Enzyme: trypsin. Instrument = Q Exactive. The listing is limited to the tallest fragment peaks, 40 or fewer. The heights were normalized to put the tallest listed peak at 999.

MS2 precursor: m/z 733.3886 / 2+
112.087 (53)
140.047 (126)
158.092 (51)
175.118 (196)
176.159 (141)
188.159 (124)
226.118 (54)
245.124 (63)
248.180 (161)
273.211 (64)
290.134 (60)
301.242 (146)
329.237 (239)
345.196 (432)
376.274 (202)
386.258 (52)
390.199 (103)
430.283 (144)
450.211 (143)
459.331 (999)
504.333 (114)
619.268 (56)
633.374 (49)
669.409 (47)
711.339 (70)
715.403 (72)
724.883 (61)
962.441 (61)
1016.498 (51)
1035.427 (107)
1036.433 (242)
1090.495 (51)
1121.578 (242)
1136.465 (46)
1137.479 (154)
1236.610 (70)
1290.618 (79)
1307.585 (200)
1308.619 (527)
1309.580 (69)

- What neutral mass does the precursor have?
  1464.763 Da, obtained as 2 × (m/z − 1.00728).

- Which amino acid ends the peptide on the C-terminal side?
  It is lysine (K).

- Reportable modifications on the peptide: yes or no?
  Yes. The peptide carries the following: a TMT 6/10/11-plex tag on the N-terminus, carbamidomethylation on C2 and a TMT 6/10/11-plex tag on K9.

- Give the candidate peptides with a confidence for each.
  #1 [+229.1629]-DC[+57.0215]GGLTEQK[+229.1629], firm, 99%

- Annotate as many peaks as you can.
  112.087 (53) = n/a
140.047 (126) = n/a
158.092 (51) = n/a
175.118 (196) = n/a
176.159 (141) = n/a
188.159 (124) = n/a
226.118 (54) = n/a
245.124 (63) = n/a
248.180 (161) = n/a
273.211 (64) = n/a
290.134 (60) = n/a
301.242 (146) = n/a
329.237 (239) = n/a
345.196 (432) = b1
376.274 (202) = y1
386.258 (52) = n/a
390.199 (103) = n/a
430.283 (144) = n/a
450.211 (143) = n/a
459.331 (999) = n/a
504.333 (114) = y2
619.268 (56) = b4
633.374 (49) = y3
669.409 (47) = n/a
711.339 (70) = n/a
715.403 (72) = n/a
724.883 (61) = n/a
962.441 (61) = b7
1016.498 (51) = n/a
1035.427 (107) = n/a
1036.433 (242) = n/a
1090.495 (51) = b8
1121.578 (242) = y8
1136.465 (46) = n/a
1137.479 (154) = n/a
1236.610 (70) = n/a
1290.618 (79) = n/a
1307.585 (200) = n/a
1308.619 (527) = n/a
1309.580 (69) = n/a

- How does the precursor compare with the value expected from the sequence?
  The theoretical value, m/z 733.3897, yields a relative error of -1.5 ppm.

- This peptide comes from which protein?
  Malic enzyme (NEMVEDRAFT_v1g173675, A7SRZ0), residues 345 to 353 (shared; other genes: 1).

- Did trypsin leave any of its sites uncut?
  No.